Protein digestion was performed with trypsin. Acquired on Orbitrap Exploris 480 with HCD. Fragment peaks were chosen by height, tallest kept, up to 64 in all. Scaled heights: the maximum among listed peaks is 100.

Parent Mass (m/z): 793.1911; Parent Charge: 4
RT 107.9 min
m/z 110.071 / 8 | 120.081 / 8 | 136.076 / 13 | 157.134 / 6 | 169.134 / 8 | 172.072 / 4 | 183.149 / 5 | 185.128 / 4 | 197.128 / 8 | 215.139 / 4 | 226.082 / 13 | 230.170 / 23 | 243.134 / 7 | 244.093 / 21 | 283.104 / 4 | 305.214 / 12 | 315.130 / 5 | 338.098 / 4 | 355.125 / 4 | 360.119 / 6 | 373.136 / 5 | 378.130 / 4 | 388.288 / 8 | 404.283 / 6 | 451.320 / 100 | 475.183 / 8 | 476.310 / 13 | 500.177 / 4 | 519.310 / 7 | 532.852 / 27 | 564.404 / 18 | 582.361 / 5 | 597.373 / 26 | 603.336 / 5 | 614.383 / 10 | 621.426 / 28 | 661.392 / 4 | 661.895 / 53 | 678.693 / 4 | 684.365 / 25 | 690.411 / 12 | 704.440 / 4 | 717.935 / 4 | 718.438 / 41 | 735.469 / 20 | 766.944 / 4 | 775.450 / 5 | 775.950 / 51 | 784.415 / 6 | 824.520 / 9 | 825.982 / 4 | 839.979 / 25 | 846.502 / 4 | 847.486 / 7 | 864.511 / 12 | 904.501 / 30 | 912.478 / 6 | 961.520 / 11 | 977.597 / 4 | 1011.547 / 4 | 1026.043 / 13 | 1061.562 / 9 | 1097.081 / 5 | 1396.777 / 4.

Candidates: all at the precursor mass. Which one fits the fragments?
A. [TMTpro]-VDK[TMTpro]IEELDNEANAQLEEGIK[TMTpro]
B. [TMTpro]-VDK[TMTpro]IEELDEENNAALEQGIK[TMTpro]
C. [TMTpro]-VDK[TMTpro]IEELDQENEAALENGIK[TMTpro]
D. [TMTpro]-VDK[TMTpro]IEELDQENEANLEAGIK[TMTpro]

C, i.e. [TMTpro]-VDK[TMTpro]IEELDQENEAALENGIK[TMTpro].

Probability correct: 0.99
Ions assigned:
int. AL-CO: 157.134
int. NG: 172.072
int. AL: 185.128
int. IE-CO: 215.139
int. IE: 243.134
int. DQ: 244.093
whole tag: 305.214
int. NEA: 315.130
int. DQE-H2O: 355.125
int. DQE: 373.136
b1: 404.283
y1: 451.320
b3++: 476.310
b2: 519.310
b4++: 532.852
y2: 564.404
b5++: 597.373
y3: 621.426
b6++: 661.895
b7++: 718.438
y4: 735.469
b8-H2O++: 766.944
b8++: 775.950
b9++: 839.979
y5-H2O: 846.502
y5-NH3: 847.486
y5: 864.511
b10++: 904.501
b11++: 961.520
y6: 977.597
b12++: 1026.043
b13++: 1061.562
b14++: 1097.081